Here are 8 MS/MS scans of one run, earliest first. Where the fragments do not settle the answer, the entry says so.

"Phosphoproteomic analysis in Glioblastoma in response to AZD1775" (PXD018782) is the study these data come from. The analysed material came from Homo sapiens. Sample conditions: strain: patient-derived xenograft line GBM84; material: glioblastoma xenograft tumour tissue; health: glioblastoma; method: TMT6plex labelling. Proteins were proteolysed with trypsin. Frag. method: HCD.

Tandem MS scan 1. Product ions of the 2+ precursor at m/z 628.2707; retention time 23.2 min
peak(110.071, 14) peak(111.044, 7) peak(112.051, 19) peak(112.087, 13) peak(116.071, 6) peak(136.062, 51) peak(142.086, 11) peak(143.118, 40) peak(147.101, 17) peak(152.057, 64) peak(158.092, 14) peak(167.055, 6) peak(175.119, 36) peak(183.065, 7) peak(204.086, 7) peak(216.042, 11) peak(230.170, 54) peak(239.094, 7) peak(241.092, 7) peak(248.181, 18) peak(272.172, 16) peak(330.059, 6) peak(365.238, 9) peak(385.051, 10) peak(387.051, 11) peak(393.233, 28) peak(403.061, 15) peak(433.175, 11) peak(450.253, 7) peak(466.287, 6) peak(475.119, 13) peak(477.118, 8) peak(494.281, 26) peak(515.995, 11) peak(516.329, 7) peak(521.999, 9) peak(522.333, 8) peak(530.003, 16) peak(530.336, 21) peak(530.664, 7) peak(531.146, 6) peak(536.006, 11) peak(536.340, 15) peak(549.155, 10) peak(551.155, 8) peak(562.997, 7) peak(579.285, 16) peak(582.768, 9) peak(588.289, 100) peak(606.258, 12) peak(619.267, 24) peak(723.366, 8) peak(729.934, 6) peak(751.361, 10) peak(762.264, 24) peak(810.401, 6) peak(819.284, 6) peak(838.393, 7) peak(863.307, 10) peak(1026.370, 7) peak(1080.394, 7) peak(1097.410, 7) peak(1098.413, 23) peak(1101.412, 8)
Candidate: [+229.1629]-YTPC[+57.0215]SY[+79.9663]R (confidence 0.99)
Elemental formula: C49[13C]4H80N12[15N]O18PS; Theoretical neutral mass: 1254.5307 Da; Backbone bonds with an ion: 5 of 6; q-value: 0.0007; Protein's organism: Homo sapiens; Stretches of unproven order: P3-C4
Fragment ions: tag ion at 230.170, y1 at 175.119, b1 at 393.233, b2 at 494.281, y5 at 762.264, precursor-18^2+ at 619.267, precursor-98^2+ at 579.285, y1-17 at 158.092, imm(R-17) at 112.087, imm(Y(ph)) at 216.042, y6 at 863.307, b4 at 751.361, a1 at 365.238, a4 at 723.366, b5 at 838.393, a5 at 810.401, a2 at 466.287

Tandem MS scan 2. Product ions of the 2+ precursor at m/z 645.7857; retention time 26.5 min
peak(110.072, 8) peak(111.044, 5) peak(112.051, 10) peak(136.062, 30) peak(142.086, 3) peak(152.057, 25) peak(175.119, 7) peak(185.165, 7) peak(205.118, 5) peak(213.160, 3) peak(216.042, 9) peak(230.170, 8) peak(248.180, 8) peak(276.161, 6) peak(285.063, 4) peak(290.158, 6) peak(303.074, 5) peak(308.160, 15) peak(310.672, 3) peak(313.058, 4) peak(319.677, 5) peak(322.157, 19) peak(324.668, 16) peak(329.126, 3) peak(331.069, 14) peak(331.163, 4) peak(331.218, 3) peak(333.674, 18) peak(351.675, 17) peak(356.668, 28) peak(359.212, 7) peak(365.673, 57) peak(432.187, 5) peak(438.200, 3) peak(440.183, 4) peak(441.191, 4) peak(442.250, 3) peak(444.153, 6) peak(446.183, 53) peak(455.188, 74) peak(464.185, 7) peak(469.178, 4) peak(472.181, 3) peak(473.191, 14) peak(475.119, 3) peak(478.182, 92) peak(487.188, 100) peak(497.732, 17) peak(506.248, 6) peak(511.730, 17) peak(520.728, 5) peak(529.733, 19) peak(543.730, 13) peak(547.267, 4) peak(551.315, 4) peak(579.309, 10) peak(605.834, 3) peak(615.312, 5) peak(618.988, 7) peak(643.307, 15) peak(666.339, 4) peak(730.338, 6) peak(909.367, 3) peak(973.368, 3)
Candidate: [+229.1629]-EM[+15.9949]HSY[+79.9663]LVS (confidence 0.98)
Elemental formula: C50[13C]4H85N11[15N]O20PS; Theoretical neutral mass: 1289.5566 Da; Backbone bonds with an ion: 6 of 7; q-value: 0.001; Protein's organism: Homo sapiens; Stretches of unproven order: V7-S8
Fragment ions: b5^2+ at 487.188, b5-18^2+ at 478.182, b4^2+ at 365.673, b4-18^2+ at 356.668, b3 at 643.307, b6^2+ at 543.730, b3-64 at 579.309, imm(Y(ph)) at 216.042, tag ion at 230.170, imm(H) at 110.072, b1 at 359.212, b4 at 730.338, int SY[+79.9663]L at 444.153, b2 at 506.248, a3 at 615.312, y2 at 205.118, b4-64 at 666.339, b2-64 at 442.250, b5 at 973.368, b5-64 at 909.367, a1 at 331.218

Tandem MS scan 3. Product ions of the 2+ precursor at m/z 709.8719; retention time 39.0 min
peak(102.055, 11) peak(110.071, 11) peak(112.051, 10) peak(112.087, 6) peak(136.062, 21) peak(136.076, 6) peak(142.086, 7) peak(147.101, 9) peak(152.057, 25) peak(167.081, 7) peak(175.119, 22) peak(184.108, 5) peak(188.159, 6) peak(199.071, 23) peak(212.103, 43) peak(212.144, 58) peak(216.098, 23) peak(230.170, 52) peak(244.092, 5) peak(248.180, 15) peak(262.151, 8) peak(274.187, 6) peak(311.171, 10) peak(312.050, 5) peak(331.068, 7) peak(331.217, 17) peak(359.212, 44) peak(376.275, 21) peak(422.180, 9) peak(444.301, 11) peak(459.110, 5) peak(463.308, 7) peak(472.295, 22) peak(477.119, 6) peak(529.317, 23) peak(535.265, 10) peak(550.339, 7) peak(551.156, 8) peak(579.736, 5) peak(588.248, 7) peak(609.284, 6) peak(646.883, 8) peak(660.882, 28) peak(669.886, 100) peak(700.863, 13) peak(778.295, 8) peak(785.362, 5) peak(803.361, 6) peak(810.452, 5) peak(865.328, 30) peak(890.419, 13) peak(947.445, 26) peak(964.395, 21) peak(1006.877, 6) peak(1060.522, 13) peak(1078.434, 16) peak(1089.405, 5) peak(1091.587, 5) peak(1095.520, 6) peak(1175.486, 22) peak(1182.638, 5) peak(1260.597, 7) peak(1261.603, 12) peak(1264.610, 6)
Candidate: [+229.1629]-ELGPY[+79.9663]SSK[+229.1629] (confidence 0.99)
Elemental formula: C55[13C]8H102N11[15N]2O21P; Theoretical neutral mass: 1417.7260 Da; Backbone bonds with an ion: 6 of 7; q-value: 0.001; Protein's organism: Homo sapiens; Stretches of unproven order: P4-Y5
Fragment ions: tag ion at 230.170, b1 at 359.212, precursor-98^2+ at 660.882, y6 at 947.445, b3 at 529.317, b2 at 472.295, y1 at 376.275, a1 at 331.217, precursor-18^2+ at 700.863, y7 at 1060.522, y5 at 890.419, imm(E) at 102.055, a2 at 444.301, y2 at 463.308, y3 at 550.339, imm(Y) at 136.076

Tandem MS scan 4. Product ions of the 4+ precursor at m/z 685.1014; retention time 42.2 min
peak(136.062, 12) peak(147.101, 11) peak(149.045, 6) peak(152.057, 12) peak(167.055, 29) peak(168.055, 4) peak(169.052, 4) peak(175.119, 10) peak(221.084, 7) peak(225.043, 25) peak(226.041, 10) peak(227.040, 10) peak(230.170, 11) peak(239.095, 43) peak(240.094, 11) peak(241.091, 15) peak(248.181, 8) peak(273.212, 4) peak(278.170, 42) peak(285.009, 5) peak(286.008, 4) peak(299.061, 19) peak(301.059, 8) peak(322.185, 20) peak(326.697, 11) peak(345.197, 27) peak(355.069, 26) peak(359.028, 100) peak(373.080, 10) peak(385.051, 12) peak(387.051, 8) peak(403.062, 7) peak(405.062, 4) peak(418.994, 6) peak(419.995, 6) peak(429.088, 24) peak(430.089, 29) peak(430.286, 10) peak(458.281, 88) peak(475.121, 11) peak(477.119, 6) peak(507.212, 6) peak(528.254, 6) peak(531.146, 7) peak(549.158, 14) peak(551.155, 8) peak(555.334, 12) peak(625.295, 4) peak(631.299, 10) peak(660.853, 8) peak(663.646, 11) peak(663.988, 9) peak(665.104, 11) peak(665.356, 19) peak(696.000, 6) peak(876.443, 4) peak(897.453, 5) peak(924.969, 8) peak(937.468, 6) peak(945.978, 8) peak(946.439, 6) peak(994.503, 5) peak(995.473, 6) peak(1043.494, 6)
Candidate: [+229.1629]-DLPPPPPPDRPY[+79.9663]SVGAESRPQR (confidence 0.50); else [+229.1629]-DLPPPPPPDRPYS[+79.9663]VGAESRPQR (confidence 0.30); else [+229.1629]-DLPPPPPPDRPYSVGAES[+79.9663]RPQR (confidence 0.05)
Same sequence; the site is what is uncertain.
Protein's organism: Homo sapiens
Fragment ions, taking the likeliest candidate: b2 at 458.281, b1 at 345.197, y5^2+ at 322.185, b3 at 555.334, y17^3+ at 663.646, tag ion at 230.170, y16^3+ at 631.299, y1 at 175.119, a2 at 430.286, y16^2+ at 946.439, y13^3+ at 528.254, y18^2+ at 1043.494, y18^3+ at 696.000

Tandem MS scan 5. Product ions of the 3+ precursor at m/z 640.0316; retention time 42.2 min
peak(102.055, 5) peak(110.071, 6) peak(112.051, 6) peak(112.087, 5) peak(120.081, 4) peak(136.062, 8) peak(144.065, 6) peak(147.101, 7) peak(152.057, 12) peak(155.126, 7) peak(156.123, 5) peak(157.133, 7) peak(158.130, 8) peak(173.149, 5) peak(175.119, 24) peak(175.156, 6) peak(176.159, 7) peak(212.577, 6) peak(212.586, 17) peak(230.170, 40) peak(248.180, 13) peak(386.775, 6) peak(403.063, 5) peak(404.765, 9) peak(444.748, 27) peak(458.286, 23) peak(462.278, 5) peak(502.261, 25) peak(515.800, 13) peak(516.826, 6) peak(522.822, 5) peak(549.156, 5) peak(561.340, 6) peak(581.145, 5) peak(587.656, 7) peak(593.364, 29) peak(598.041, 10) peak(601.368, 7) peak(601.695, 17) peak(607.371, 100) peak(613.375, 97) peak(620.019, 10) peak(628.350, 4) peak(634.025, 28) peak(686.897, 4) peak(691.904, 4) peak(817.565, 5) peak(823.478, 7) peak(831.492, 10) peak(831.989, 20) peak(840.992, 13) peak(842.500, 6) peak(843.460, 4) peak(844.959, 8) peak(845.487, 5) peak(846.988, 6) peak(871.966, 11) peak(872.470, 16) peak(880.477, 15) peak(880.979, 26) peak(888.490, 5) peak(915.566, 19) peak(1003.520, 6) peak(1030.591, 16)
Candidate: [+229.1629]-NK[+229.1629]VDDY[+79.9663]IK[+229.1629]R (confidence 0.90)
Elemental formula: C74[13C]12H144N18[15N]3O25P; Theoretical neutral mass: 1917.0693 Da; Backbone bonds with an ion: 3 of 8; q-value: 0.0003; Protein's organism: Homo sapiens; Stretches of unproven order: N1-D4, Y6-K8
Fragment ions: precursor-98^3+ at 607.371, tag ion at 230.170, precursor-18^3+ at 634.025, y4^2+ at 444.748, y5^2+ at 502.261, y1 at 175.119, b4^2+ at 458.286, b4 at 915.566, b5 at 1030.591, b5^2+ at 515.800, y5 at 1003.520, y4 at 888.490, imm(R-17) at 112.087

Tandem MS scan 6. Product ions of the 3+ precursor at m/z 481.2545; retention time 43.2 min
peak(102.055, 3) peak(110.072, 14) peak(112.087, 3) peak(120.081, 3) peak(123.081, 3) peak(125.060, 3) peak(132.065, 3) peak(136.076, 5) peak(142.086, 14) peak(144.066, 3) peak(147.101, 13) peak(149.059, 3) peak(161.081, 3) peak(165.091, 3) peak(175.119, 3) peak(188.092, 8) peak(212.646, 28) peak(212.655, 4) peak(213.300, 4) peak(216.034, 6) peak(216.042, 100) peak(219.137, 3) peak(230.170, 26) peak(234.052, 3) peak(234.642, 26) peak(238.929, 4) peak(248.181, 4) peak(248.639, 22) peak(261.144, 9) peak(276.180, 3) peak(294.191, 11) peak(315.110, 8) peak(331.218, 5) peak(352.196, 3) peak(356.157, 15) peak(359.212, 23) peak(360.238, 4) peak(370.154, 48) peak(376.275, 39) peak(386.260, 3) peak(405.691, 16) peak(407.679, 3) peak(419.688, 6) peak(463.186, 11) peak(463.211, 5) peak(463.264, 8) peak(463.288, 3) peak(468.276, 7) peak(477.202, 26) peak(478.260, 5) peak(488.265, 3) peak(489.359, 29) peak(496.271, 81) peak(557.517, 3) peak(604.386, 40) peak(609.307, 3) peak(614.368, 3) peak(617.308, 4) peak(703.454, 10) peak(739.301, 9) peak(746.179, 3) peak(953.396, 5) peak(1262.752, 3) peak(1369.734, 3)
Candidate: [+229.1629]-EHY[+79.9663]VDLK[+229.1629] (confidence 0.99)
Elemental formula: C57[13C]8H103N12[15N]2O20P; Theoretical neutral mass: 1440.7420 Da; Backbone bonds with an ion: 6 of 6; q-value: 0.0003; Stretches of unproven order: none
Fragment ions: imm(Y(ph)) at 216.042, b2 at 496.271, b3^2+ at 370.154, y3 at 604.386, y1 at 376.275, y2 at 489.359, tag ion at 230.170, b5^2+ at 477.202, b1 at 359.212, b2^2+ at 248.639, imm(H) at 110.072, y4 at 703.454, b3 at 739.301, a2 at 468.276, b4^2+ at 419.688, a1 at 331.218, imm(Y) at 136.076, b2-18 at 478.260, b5 at 953.396, imm(E) at 102.055

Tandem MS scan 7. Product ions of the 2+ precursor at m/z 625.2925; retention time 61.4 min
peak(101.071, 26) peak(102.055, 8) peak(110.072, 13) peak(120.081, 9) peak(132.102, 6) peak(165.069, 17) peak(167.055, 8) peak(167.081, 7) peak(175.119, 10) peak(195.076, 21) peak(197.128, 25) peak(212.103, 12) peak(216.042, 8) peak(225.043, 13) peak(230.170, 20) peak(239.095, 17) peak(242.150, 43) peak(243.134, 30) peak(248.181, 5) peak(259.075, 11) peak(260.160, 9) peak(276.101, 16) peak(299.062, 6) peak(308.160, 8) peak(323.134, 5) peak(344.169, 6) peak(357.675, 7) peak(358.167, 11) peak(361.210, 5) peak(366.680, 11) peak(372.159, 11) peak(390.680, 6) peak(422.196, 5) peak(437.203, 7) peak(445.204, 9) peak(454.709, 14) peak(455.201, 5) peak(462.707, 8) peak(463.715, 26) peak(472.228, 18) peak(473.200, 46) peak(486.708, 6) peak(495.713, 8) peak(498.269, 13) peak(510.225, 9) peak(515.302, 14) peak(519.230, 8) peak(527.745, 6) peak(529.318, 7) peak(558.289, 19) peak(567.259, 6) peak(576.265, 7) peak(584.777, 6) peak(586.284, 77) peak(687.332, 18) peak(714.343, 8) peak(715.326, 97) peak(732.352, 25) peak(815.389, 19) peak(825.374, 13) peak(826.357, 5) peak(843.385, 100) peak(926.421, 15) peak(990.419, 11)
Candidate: [+229.1629]-Y[+79.9663]LEQM[+15.9949]QI (confidence 0.99)
Elemental formula: C49[13C]4H86N10[15N]O19PS; Theoretical neutral mass: 1248.5664 Da; Backbone bonds with an ion: 6 of 6; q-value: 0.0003; Protein's organism: Homo sapiens; Stretches of unproven order: none
Fragment ions: b4 at 843.385, b3 at 715.326, b2 at 586.284, b1 at 473.200, y2-18 at 242.150, y2-17 at 243.134, imm(Q) at 101.071, tag ion at 230.170, a2 at 558.289, a4 at 815.389, a3 at 687.332, int QM[+15.9949] at 276.101, b5-64 at 926.421, b4-18 at 825.374, b5 at 990.419, a1 at 445.204, y2 at 260.160, imm(E) at 102.055, imm(Y(ph)) at 216.042, y1 at 132.102, b4-17 at 826.357

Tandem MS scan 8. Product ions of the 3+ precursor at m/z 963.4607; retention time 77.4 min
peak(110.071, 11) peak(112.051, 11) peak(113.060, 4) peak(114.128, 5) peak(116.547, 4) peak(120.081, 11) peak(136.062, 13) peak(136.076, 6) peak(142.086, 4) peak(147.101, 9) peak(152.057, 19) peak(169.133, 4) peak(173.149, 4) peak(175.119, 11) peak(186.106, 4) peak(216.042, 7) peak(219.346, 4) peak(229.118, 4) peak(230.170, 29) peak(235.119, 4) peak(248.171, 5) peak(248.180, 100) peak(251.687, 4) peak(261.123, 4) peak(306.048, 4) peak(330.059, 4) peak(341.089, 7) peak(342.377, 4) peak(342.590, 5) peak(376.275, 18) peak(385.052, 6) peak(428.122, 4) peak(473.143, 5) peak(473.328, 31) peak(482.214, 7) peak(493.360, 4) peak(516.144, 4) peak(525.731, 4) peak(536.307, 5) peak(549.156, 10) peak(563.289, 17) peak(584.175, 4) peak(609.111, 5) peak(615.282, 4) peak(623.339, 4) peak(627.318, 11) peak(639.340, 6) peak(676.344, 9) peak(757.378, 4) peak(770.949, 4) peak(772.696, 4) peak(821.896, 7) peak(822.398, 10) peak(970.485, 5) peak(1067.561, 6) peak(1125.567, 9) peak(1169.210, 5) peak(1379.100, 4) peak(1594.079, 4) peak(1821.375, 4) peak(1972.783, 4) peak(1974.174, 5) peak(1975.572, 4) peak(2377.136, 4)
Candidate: [+229.1629]-RGFFIC[+57.0215]DQPYEPVSPY[+79.9663]SC[+57.0215]K[+229.1629] (confidence 0.95)
Elemental formula: C122[13C]8H193N28[15N]2O38PS2; Theoretical neutral mass: 2887.3480 Da; Backbone bonds with an ion: 9 of 18; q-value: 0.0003; Protein's organism: Homo sapiens; Stretches of unproven order: R1-D7, P9-Y10, P12-V13, P15-Y16
Fragment ions: tag ion at 230.170, y1 at 376.275, b7^2+ at 563.289, imm(F) at 120.081, b8^2+ at 627.318, b11^2+ 13C at 822.398, b7 at 1125.567, imm(Y(ph)) at 216.042, b11^2+ at 821.896, y5^2+ at 482.214, imm(Y) at 136.076, y2 at 536.307, y8-17^2+ at 615.282, y3 at 623.339, b10^2+ at 757.378, y6^2+ at 525.731